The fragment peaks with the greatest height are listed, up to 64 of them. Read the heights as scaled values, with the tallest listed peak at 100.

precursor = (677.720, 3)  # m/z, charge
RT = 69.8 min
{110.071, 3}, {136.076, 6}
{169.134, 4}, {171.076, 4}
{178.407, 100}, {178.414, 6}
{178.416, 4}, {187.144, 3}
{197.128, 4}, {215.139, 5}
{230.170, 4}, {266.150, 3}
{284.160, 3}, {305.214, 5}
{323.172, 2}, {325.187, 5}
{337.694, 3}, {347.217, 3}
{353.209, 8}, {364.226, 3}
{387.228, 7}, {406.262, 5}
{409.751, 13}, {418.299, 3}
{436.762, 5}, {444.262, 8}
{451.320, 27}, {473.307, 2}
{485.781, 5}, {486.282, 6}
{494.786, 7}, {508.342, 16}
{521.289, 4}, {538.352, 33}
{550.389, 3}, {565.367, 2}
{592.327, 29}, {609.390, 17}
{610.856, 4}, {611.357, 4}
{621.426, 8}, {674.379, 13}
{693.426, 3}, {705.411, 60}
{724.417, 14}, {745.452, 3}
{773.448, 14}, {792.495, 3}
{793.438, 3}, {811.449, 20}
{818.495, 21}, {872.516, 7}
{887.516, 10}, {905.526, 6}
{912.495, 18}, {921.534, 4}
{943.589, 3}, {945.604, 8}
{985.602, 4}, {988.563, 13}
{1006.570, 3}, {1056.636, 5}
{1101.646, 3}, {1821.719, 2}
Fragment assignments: 187.14: internal-TL-CO, 197.13: internal-TL-H2O, 215.14: internal-TL, 305.21: whole tag, 451.32: y1, 521.29: b2, 538.35: y2, 592.33: b3, 609.39: y3, 705.41: b4, 724.42: y4, 793.44: y5-H2O, 811.45: y5, 818.50: b5, 887.52: b6-H2O, 905.53: b6, 912.50: y6, 988.56: b7-H2O, 1006.57: b7, 1101.65: b8-H2O
Peptide matches:
- (+304.21)-SEALLSTLTSDASK(+304.21), probability 99%
PTMs: a TMTpro tag on the N-terminus and a TMTpro tag on K14 | Formula: C75[13C]14H153N17[15N]4O31 | Monoisotopic mass: 2030.1392 Da | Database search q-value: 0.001 | Species: Homo sapiens | Measured neutral mass: 2030.138 Da

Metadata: The sample is from Homo sapiens. Experimental condition: strain: HCT116; material: cell lysate; extract: soluble fraction after 48-58 °C heat gradient; multiplexed treatments: water control, O-acetyl-ADP-ribose, ADP-ribose, nicotinamide, NAD, AMP (1 mM each). Digestion protease: trypsin. Data were collected with HCD fragmentation on Orbitrap Fusion Lumos.